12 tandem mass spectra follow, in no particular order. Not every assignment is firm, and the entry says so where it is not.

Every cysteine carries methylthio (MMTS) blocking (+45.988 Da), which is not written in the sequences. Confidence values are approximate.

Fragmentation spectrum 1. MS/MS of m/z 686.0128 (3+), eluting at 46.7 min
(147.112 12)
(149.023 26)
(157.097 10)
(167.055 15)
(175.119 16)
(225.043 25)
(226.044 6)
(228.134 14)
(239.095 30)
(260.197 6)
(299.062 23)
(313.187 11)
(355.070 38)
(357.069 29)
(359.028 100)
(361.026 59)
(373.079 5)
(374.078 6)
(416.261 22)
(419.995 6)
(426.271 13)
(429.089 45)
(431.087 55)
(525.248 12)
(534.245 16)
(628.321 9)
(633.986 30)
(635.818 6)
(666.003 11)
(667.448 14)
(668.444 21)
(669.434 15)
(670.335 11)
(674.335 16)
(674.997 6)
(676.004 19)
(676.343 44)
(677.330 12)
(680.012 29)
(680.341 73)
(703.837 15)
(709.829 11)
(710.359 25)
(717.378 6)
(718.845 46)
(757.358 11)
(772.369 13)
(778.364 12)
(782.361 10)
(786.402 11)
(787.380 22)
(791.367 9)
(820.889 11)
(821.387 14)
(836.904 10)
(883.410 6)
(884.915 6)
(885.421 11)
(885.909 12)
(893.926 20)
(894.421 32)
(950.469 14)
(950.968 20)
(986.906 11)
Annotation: nothing assigned
Best hit: unidentified

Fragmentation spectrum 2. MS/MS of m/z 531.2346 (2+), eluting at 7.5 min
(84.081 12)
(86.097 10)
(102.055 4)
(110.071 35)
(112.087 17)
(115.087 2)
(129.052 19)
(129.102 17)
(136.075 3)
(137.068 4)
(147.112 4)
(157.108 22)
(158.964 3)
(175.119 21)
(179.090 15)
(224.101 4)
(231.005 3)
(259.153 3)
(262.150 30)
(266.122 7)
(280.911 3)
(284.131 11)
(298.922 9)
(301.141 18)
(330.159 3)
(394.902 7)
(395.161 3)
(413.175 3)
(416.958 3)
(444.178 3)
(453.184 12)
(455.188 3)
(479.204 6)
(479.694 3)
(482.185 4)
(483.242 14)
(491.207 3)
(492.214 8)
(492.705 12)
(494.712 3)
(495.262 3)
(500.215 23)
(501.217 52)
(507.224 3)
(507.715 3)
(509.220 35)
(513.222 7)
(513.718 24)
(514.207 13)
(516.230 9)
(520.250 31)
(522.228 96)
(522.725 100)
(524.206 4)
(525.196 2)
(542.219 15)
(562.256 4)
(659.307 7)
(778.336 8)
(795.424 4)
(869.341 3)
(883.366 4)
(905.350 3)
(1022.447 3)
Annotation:
y1	175.12
y2	262.15
y3	413.18
y4	542.22
y7 2+	453.18
b4	520.25
b7 2+	444.18
y1-H2O	157.11
y3-H2O	395.16
y4-H2O	524.21
y4-NH3	525.20
b7-H2O	869.34
precursor-H2O 2+	522.23
precursor-NH3 2+	522.73
immonium E	102.06
immonium R-NH3	112.09
Best hit: RFTDEESR + a sodium ion in place of a proton (+21.982 Da) (site open) (confidence 0.90)

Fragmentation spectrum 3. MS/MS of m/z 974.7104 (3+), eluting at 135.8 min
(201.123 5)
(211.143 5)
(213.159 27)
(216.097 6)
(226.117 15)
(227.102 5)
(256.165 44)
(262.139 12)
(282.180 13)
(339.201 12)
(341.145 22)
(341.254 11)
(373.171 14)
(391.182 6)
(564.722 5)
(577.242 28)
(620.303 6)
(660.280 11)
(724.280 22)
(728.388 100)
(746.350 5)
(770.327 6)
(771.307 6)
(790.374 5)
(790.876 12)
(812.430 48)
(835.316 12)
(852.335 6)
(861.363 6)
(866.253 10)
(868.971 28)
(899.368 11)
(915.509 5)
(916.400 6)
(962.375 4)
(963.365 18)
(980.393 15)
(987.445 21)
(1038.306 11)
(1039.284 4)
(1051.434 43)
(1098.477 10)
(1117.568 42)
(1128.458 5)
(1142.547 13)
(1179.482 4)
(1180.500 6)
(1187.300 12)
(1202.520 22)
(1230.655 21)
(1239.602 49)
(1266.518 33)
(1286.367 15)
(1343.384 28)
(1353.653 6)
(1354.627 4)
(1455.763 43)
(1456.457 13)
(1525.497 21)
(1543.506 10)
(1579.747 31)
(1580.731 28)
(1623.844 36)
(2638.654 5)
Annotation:
y2	262.14
y3	391.18
y5	577.24
y6	724.28
y7	852.34
y8	980.39
y9	1051.43
y10	1179.48
y11	1266.52
y14 2+	790.37
b6	866.25
b8	1038.31
b9	1187.30
b10	1286.37
b11	1343.38
b12	1456.46
b13	1543.51
y3-H2O	373.17
y6-CH4SO	660.28
y7-NH3	835.32
y8-CH4SO	916.40
y8-H2O	962.38
y8-NH3	963.37
y11-CH4SO	1202.52
b13-H2O	1525.50
Best hit: CDDW(ox)FHGDCVGLSLSQAQQM(ox)GEEDK (confidence 0.65); else CDDWFH(ox)GDCVGLSLSQAQQM(ox)GEEDK (confidence 0.05); else something else (confidence 0.30)

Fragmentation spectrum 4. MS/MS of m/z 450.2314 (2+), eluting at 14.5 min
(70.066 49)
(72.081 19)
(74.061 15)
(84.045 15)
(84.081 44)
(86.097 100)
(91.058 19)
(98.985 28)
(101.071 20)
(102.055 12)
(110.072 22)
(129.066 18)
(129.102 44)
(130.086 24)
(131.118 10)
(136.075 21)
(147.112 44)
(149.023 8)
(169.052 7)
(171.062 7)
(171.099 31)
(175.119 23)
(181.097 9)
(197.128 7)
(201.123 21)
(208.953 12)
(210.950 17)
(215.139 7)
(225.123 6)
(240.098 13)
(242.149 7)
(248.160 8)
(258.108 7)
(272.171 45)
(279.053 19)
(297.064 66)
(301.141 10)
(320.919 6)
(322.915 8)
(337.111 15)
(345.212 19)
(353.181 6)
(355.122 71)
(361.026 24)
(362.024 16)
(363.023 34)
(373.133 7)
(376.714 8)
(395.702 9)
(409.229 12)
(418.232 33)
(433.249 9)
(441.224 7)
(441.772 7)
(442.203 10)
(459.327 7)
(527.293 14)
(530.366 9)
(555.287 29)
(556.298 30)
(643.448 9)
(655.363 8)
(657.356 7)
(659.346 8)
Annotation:
y1	175.12
y2	272.17
y3	409.23
y4	556.30
y5	655.36
y6 2+	376.71
b2-CH4SO	181.10
precursor-CH4SO 2+	418.23
precursor-H2O 2+	441.22
immonium P	70.07
immonium V	72.08
immonium H	110.07
Best hit: M(ox)PVFHPR (confidence 0.95)

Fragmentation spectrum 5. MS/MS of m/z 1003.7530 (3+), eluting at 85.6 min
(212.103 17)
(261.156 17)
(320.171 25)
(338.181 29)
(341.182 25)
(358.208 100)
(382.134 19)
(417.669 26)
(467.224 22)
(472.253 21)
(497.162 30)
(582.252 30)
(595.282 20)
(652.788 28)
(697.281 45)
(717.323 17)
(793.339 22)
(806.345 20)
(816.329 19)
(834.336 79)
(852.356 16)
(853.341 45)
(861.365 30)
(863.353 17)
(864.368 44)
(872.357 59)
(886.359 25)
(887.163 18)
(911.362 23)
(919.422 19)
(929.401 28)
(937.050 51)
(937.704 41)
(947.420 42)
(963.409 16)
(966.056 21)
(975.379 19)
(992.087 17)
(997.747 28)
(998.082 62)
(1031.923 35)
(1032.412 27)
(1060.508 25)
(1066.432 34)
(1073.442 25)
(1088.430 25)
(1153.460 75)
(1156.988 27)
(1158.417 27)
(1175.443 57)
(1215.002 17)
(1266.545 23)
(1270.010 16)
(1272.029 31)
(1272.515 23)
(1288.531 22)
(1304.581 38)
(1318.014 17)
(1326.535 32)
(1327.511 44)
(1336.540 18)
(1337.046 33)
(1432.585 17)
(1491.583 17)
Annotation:
y2	261.16
y3	358.21
y4	472.25
y7	793.34
y8	864.37
y10	1066.43
y11	1153.46
y12	1266.55
y17 2+	853.34
y19 2+	975.38
y20 2+	1031.92
y22 2+	1156.99
y24 2+	1272.03
y25 2+	1336.54
y26 3+	937.05
y27 3+	966.06
b3	338.18
b4	467.22
b5	582.25
b6	697.28
b7	834.34
b7 2+	417.67
b8	947.42
b9	1060.51
b10 2+	595.28
b11	1304.58
b11 2+	652.79
b16 2+	872.36
b20 2+	1073.44
b25 2+	1326.54
y3-NH3	341.18
b3-H2O	320.17
b7-H2O	816.33
b8-H2O	929.40
b16-H2O 2+	863.35
b18-H2O 2+	963.41
b25-NH3 2+	1318.01
a7	806.35
a8	919.42
precursor-H2O 3+	997.75
precursor-NH3 3+	998.08
internal NP	212.10
internal HED	382.13
internal HEDD	497.16
y25 2+ 13C	1337.05
Best hit: LSHEDDHILEDAGSSDISSDAACTNPNK with a sodium ion in place of a proton (+21.982 Da); the site is not settled (confidence 0.90)

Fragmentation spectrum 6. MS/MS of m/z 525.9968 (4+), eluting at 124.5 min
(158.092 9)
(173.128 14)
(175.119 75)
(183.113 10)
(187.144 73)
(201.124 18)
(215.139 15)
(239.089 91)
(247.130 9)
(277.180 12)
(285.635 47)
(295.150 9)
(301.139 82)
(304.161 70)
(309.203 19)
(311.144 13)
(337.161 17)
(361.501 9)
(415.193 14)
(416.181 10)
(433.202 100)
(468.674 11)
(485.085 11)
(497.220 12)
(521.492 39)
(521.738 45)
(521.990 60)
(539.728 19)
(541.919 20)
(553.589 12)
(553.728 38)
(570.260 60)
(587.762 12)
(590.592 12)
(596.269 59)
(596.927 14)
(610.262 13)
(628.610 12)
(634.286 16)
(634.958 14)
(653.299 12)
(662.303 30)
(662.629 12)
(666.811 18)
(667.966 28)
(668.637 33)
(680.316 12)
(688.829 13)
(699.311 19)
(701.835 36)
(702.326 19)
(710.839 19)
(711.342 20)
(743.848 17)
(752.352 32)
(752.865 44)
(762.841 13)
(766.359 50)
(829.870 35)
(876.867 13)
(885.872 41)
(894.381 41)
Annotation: nothing assigned
Best hit: unassigned

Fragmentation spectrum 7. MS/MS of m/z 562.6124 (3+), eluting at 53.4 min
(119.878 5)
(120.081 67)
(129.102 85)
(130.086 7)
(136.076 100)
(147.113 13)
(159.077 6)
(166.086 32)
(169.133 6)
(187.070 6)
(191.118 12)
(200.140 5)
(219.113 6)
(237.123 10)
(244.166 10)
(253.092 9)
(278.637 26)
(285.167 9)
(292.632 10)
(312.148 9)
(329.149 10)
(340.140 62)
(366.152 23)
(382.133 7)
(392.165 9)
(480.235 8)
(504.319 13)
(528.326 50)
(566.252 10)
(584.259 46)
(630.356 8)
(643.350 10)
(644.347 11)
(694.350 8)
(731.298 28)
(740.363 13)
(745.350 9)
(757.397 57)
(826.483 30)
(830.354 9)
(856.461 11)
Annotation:
y1	147.11
y2	244.17
y5	528.33
y6	643.35
y7	757.40
y8	856.46
b2	340.14
b4	584.26
b4 2+	292.63
b5	731.30
b5 2+	366.15
b6	830.35
y1-H2O	129.10
y1-NH3	130.09
y7-NH3	740.36
b4-H2O	566.25
a2	312.15
internal DA-CO	159.08
internal DA	187.07
internal AGR	285.17
internal PFM(ox)	392.17
immonium F	120.08
Best hit: HW(ox)PFM(ox)VVNDAGRPK (confidence 0.70); else something else (confidence 0.30)

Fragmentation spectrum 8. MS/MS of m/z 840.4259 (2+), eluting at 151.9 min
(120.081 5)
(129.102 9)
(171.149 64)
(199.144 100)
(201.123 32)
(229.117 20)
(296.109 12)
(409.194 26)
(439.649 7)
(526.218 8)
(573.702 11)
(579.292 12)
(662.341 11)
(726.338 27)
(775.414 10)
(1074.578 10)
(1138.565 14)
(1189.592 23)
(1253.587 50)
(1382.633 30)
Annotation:
y2	296.11
y3	409.19
y5	579.29
y6	726.34
y10	1138.57
y11	1253.59
y12	1382.63
b2	199.14
y1-H2O	129.10
y7-CH4SO	775.41
y11-CH4SO	1189.59
a2	171.15
internal VE-CO	201.12
internal VE	229.12
Best hit: VVVEN(deam)GELIM(ox)GILCK (confidence 0.90)

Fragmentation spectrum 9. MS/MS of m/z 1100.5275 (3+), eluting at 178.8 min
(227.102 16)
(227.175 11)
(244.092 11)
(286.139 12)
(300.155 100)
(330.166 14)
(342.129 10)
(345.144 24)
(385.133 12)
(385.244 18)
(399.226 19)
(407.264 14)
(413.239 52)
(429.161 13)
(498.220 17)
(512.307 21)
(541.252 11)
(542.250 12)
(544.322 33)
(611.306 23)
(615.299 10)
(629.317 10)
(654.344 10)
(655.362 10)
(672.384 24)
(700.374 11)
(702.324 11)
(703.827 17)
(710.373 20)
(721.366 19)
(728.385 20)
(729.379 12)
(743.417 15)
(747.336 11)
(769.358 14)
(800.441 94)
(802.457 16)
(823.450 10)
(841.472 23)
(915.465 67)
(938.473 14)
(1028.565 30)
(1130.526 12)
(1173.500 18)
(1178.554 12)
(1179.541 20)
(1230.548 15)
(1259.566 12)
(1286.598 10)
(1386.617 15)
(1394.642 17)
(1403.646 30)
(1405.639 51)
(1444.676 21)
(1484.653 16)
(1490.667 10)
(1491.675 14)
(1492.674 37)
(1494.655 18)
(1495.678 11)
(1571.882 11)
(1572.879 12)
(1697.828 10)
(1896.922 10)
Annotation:
y3	407.26
y4	544.32
y5	672.38
y6	743.42
y7	800.44
y8	915.47
y9	1028.57
y12	1403.65
y12 2+	702.32
y13	1490.67
y21 2+	1173.50
y23 2+	1286.60
y25 2+	1394.64
b3	300.16
b4	413.24
b5	512.31
b7	728.39
b8	841.47
b18	1896.92
y5-NH3	655.36
y12-NH3	1386.62
b7-H2O	710.37
b8-H2O	823.45
a4	385.24
internal PE	227.10
internal II	227.18
internal NE	244.09
internal LDG	286.14
internal SEL	330.17
y13 13C	1491.68
Best hit: ADIIVSELLGSFADNELSPECLDGAQHFLK plus a sodium ion in place of a proton (+21.982 Da), site not determined (confidence 0.90)

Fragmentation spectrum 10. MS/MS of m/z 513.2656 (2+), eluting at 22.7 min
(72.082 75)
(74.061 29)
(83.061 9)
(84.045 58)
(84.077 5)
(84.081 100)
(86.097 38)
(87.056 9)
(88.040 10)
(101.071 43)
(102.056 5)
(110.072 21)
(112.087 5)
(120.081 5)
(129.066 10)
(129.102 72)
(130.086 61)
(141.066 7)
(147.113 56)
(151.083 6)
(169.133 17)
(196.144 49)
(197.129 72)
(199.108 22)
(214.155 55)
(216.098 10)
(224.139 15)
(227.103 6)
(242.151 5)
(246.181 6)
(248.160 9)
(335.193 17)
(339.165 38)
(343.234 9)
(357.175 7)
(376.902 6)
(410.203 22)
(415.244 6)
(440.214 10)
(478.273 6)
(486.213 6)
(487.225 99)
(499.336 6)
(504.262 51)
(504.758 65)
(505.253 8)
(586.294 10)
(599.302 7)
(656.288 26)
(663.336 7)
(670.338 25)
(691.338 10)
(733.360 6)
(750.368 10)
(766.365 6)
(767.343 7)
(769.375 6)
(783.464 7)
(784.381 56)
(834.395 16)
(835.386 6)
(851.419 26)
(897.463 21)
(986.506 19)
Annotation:
y1	147.11
y2	248.16
y3	335.19
y4	486.21
y5	599.30
y6	670.34
y7	784.38
y8	897.46
b2	242.15
b6	691.34
y1-H2O	129.10
y1-NH3	130.09
y7-H2O	766.37
b2-H2O	224.14
b3-NH3	339.17
b4-NH3	410.20
a1	101.07
a2	214.16
precursor-H2O 2+	504.26
immonium T	74.06
immonium Q-NH3	84.05
immonium K-NH3	84.08
immonium L/I	86.10
immonium N	87.06
Best hit: QLNAIESTK + a sodium ion in place of a proton (+21.982 Da) (site open) (confidence 0.90)

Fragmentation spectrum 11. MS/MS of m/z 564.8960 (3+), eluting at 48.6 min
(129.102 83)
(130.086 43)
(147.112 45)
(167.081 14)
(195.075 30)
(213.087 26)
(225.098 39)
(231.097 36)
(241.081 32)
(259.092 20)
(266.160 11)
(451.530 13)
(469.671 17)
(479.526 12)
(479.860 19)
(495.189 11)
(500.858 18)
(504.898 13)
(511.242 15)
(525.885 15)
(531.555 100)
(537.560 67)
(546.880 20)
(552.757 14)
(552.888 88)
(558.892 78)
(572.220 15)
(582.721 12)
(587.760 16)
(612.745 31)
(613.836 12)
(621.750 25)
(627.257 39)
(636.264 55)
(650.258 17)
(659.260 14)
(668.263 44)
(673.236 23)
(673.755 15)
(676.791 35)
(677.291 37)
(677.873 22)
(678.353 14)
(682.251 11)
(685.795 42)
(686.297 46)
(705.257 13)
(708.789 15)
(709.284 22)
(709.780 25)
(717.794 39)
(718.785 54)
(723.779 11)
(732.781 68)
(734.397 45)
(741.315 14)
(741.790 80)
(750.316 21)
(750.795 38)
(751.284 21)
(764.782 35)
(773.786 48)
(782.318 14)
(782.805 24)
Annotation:
y1	147.11
y10 2+	668.26
y11 2+	717.79
y12 2+	782.32
b2	259.09
b11 2+	705.26
b12 2+	773.79
y1-H2O	129.10
y1-NH3	130.09
y2-H2O	266.16
y8-H2O 2+	511.24
y10-CH4SO 2+	636.26
y10-H2O 2+	659.26
y11-CH4SO 2+	685.80
y11-H2O 2+	708.79
y11-NH3 2+	709.28
y12-CH4SO 2+	750.32
b2-H2O	241.08
b12-H2O 2+	764.78
a2	231.10
precursor-H2O 3+	558.89
y11-CH4SO 2+ 13C	686.30
y11-NH3 2+ 13C	709.78
Best hit: EEVCM(ox)SLKPEYHK with a calcium ion in place of two protons (+37.947 Da) (unlocalised) (confidence 0.40); else something else (confidence 0.60)

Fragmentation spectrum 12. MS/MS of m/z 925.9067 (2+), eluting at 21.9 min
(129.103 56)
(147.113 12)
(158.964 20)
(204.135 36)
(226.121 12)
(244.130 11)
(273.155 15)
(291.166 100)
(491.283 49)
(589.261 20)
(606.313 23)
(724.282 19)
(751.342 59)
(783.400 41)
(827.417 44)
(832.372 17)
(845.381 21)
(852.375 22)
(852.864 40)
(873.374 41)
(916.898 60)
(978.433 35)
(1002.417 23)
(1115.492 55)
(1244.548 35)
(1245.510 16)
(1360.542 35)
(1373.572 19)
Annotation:
y1	147.11
y2	204.14
y3	291.17
y5	491.28
y6	606.31
y9	978.43
y10	1115.49
y11	1244.55
y12	1373.57
y13 2+	751.34
y15 2+	852.38
b7	873.37
b8	1002.42
b10	1245.51
b11	1360.54
b12 2+	724.28
b15 2+	852.86
y1-H2O	129.10
y3-H2O	273.16
y8-NH3	832.37
b5-H2O	589.26
a7	845.38
precursor-H2O 2+	916.90
internal DK	244.13
Best hit: FSDKEEHEQN(deam)DSISGK (confidence 0.98)

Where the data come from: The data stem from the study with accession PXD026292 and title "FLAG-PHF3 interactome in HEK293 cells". Sampled organism(s): Homo sapiens. Sample details: strain: HEK293T; material: cells (anti-FLAG immunoprecipitate); time: 48 h after transfection; extract: glycine eluate, trypsin digest. Proteins were digested with trypsin. The measurements used Q Exactive as the mass spectrometer and HCD for fragmentation.